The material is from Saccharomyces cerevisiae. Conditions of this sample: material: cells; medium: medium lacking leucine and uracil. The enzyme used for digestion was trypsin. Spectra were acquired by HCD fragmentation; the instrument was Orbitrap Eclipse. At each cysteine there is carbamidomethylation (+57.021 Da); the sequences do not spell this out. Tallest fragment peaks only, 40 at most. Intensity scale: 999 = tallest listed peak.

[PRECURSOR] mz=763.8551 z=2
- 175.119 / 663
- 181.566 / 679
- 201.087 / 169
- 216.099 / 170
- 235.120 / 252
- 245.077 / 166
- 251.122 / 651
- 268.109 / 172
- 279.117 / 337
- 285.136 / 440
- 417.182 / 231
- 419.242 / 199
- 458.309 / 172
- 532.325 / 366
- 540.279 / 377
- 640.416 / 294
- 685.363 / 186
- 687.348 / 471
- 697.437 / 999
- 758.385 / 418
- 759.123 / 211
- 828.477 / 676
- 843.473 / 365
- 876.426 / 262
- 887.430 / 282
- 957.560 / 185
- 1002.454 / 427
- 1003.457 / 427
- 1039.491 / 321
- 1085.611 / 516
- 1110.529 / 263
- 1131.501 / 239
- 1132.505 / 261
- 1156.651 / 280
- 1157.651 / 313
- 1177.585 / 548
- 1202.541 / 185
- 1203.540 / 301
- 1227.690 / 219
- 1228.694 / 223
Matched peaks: y1 at 175.12; y6 at 876.43; y7 at 1039.49; y8 at 1110.53; b3 at 417.18
Proposed peptides:
1. MDK(ac)AYLYDFYR	probable
Formula: C72H99N15O20S; Theoretical neutral mass: 1525.6912 Da; Mass error: +2.9 ppm; Share of listed intensity explained: 13%; Bonds covered: 4 of 10; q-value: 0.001; Organism: Saccharomyces cerevisiae; Observed mass: 1525.696 Da; Order not shown by the fragments: M1-K3, L6-Y10